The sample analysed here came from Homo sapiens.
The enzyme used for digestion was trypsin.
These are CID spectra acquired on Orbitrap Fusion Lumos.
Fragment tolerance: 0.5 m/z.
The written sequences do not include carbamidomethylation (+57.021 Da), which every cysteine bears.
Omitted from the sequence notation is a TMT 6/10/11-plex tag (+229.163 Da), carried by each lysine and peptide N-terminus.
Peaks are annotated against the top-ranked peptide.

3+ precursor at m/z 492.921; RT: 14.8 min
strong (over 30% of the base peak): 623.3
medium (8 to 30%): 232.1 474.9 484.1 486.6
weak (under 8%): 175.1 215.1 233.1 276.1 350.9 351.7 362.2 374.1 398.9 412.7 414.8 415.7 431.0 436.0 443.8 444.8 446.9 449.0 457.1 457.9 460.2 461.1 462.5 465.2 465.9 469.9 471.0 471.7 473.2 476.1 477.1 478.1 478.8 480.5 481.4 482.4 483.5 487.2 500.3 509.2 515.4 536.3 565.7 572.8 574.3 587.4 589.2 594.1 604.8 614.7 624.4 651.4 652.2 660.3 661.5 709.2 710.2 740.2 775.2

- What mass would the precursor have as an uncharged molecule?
  By the relation M = (m/z − 1.00728) × 3, M is 1475.741 Da.

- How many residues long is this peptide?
  Residues: 11.

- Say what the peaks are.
  * 232.1 = y2
* 460.2 = y4
* 350.9 = b4^2
* 444.8 = b6^2
* 509.2 = b7^2
* 623.3 = b9^2

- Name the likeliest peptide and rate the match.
  #1 ERANGMELDGR (prob. 98%)